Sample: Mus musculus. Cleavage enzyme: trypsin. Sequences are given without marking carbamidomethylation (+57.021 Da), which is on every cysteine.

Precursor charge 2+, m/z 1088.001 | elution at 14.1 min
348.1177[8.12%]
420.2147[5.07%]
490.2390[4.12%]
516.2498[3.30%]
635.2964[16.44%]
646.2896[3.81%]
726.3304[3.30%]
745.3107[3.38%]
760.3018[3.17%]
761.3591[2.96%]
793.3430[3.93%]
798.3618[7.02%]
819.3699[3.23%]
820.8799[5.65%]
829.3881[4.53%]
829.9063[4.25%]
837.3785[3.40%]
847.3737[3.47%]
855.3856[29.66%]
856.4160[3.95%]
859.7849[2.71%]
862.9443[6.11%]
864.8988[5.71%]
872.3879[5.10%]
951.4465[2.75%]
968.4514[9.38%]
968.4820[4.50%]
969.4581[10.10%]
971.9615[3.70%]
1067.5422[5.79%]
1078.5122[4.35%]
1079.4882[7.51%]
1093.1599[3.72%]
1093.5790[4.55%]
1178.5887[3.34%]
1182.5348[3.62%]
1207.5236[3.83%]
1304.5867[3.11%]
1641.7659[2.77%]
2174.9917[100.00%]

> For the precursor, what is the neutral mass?
With 1.00728 as the proton mass, (m/z − 1.00728) × 2 = 2173.987 Da.

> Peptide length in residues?
The peptide is 20 residues long.

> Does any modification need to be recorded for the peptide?
Modifications to report: none.

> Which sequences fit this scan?
* TMDGIQNSFNVLGYTNSEGK - very strong, 99%

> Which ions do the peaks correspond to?
y4: 420.2147
y6: 635.2964
y7: 798.3618
y8: 855.3856
y9: 968.4820
y10: 1067.5422
y15^2+: 829.3881
y18^2+: 971.9615
b3: 348.1177
b6: 646.2896
b8: 847.3737
b11: 1207.5236
b15: 1641.7659
y5-18: 516.2498
y8-18: 837.3785
y9-17: 951.4465
y15-17^2+: 820.8799
a8: 819.3699
precursor-17^2+: 1079.4882
precursor: 2174.9917

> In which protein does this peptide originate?
Cilia- and flagella-associated protein 251 (Cfap251, E9Q743), residues 1194 to 1213.

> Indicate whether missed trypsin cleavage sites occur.
Count: 0.

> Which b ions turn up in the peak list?
b3, b6, b8, b11 and b15.

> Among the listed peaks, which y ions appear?
y4, y6, y7, y8, y9, y10, y15 and y18.